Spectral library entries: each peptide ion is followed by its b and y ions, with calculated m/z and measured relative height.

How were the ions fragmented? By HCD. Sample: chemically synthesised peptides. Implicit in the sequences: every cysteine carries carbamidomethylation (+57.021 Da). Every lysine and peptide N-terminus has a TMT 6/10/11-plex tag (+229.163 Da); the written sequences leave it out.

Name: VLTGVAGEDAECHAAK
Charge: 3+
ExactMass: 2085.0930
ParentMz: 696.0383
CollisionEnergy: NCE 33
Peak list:
(328.208 41) (y4^2+)
(329.239 21) (b1)
(376.276 40) (y1)
(408.223 32) (y5^2+)
(442.323 16) (b2)
(447.313 88) (y2)
(472.745 9) (y6^2+)
(508.263 32) (y7^2+)
(518.350 100) (y3)
(543.370 11) (b3)
(565.777 12) (y8^2+)
(600.392 22) (b4)
(630.298 4) (y9^2+)
(655.409 48) (y4)
(658.809 12) (y10^2+)
(694.327 10) (y11^2+)
(699.460 54) (b5)
(770.497 37) (b6)
(772.372 8) (y13^2+)
(784.882 23) (b13^2+)
(815.440 27) (y5)
(820.401 21) (b14^2+)
(822.896 15) (y14^2+)
(827.519 15) (b7)
(855.920 12) (b15^2+)
(879.438 14) (y15^2+)
(944.482 11) (y6)
(956.561 16) (b8)
(1015.519 7) (y7)
(1071.588 37) (b9)
(1130.546 5) (y8)
(1142.625 13) (b10)
(1271.668 31) (b11)
(1316.610 5) (y10)
(1387.647 7) (y11)
(1431.699 19) (b12)

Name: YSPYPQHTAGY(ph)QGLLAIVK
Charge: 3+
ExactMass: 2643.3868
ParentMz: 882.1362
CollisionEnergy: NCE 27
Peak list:
(376.276 76) (y1)
(393.234 11) (b1)
(475.344 95) (y2)
(480.266 18) (b2)
(551.780 28) (b7^2+)
(588.428 69) (y3)
(602.303 51) (b8^2+)
(637.822 42) (b9^2+)
(659.465 85) (y4)
(666.333 29) (b10^2+)
(740.382 42) (b4)
(772.549 72) (y5)
(787.848 43) (b11^2+)
(840.458 22) (y13^2+)
(851.877 60) (b12^2+)
(880.388 53) (b13^2+)
(885.633 14) (y6)
(936.930 75) (b14^2+)
(942.655 48) (y7)
(953.013 41) (y15^2+)
(965.493 29) (b6)
(993.472 100) (b15^2+)
(1028.990 83) (b16^2+)
(1070.714 15) (y8)
(1085.532 50) (b17^2+)
(1102.552 14) (b7)
(1135.066 22) (b18^2+)
(1370.765 15) (y10)
(1441.802 19) (y11)

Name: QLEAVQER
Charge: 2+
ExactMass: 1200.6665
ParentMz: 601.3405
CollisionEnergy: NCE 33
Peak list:
(175.119 100) (y1)
(304.162 10) (y2)
(358.229 56) (b1)
(432.220 9) (y3)
(471.313 18) (b2)
(600.355 48) (b3)
(671.393 64) (b4)
(731.368 20) (y6)
(770.461 61) (b5)
(844.452 43) (y7)
(898.520 22) (b6)
(1027.562 28) (b7)

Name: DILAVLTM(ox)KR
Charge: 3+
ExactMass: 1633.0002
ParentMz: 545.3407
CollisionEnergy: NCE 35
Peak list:
(175.119 53) (y1)
(266.692 27) (y2^2+)
(340.210 4) (y3^2+)
(345.197 51) (b1)
(390.734 4) (y4^2+)
(447.276 4) (y5^2+)
(458.281 31) (b2)
(496.810 7) (y6^2+)
(532.328 9) (y7^2+)
(571.365 40) (b3)
(588.870 13) (y8^2+)
(642.402 100) (b4)
(645.412 22) (y9^2+)
(730.452 20) (b9^2+)
(741.471 73) (b5)
(854.555 16) (b6)
(955.603 4) (b7)

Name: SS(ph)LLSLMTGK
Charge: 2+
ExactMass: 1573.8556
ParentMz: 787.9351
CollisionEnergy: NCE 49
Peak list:
(317.202 100) (b1)
(433.297 76) (y2)
(484.201 10) (b2)
(534.345 67) (y3)
(665.385 44) (y4)
(710.369 5) (b4)
(778.469 20) (y5)
(865.501 17) (y6)

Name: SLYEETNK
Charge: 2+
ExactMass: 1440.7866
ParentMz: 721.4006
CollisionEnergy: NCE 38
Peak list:
(317.202 100) (b1)
(376.276 52) (y1)
(430.286 77) (b2)
(490.319 36) (y2)
(591.366 53) (y3)
(593.350 46) (b3)
(720.409 43) (y4)
(722.392 58) (b4)
(849.452 32) (y5)
(851.435 41) (b5)
(952.482 16) (b6)
(1012.515 34) (y6)
(1066.525 13) (b7)
(1125.599 16) (y7)

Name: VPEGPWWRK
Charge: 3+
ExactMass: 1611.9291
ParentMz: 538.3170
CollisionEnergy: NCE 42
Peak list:
(266.692 1) (y2^2+)
(329.239 87) (b1)
(359.732 4) (y3^2+)
(376.276 58) (y1)
(426.291 3) (b2)
(501.298 4) (y5^2+)
(529.808 61) (y6^2+)
(532.377 3) (y2)
(555.334 22) (b3)
(594.330 8) (y7^2+)
(612.355 58) (b4)
(619.338 2) (b8^2+)
(642.856 100) (y8^2+)
(709.408 2) (b5)
(718.456 2) (y3)
(895.488 5) (b6)
(1001.588 2) (y5)
(1058.610 4) (y6)
(1187.652 2) (y7)
(1284.705 6) (y8)

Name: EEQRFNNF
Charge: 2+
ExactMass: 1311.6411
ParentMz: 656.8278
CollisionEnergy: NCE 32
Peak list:
(166.086 9) (y1)
(280.129 20) (y2)
(359.213 46) (b1)
(386.711 51) (b4^2+)
(394.172 5) (y3)
(488.255 93) (b2)
(517.267 44) (b6^2+)
(574.288 99) (b7^2+)
(616.314 52) (b3)
(697.342 13) (y5)
(772.415 8) (b4)
(825.400 100) (y6)
(919.484 4) (b5)
(954.443 56) (y7)
(1033.526 7) (b6)